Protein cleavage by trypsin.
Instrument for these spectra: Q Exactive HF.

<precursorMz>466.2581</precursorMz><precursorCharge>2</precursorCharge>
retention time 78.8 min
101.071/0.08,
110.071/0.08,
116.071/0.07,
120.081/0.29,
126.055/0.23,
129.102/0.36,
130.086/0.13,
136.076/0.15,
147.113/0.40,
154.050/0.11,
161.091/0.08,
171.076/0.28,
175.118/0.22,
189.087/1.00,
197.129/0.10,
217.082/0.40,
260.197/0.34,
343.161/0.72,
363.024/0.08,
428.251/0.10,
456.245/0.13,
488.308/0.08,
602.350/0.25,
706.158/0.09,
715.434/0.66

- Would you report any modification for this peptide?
  Negative.

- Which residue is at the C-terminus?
  Lysine, written K.

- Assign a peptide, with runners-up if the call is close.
  SELNDIIK [99%]

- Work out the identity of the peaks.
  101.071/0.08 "none",
110.071/0.08 "none",
116.071/0.07 "none",
120.081/0.29 "none",
126.055/0.23 "none",
129.102/0.36 "y1-H2O+",
130.086/0.13 "y1-NH3+",
136.076/0.15 "none",
147.113/0.40 "y1+",
154.050/0.11 "none",
161.091/0.08 "none",
171.076/0.28 "none",
175.118/0.22 "none",
189.087/1.00 "a2+",
197.129/0.10 "none",
217.082/0.40 "b2+",
260.197/0.34 "y2+",
343.161/0.72 "internal LND",
363.024/0.08 "none",
428.251/0.10 "none",
456.245/0.13 "internal LNDI",
488.308/0.08 "y4+",
602.350/0.25 "y5+",
706.158/0.09 "none",
715.434/0.66 "y6+"

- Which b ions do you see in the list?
  b2.

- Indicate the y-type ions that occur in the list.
  y1, y2, y4, y5 and y6.

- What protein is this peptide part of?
  Ribosome maturation factor RimP (rimP, B9L6E1, Nautilia profundicola), residues 4 to 11.

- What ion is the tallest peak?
  The m/z 189.087 peak is a2+, meaning the first 2 residues (SE), charge 1+, minus CO.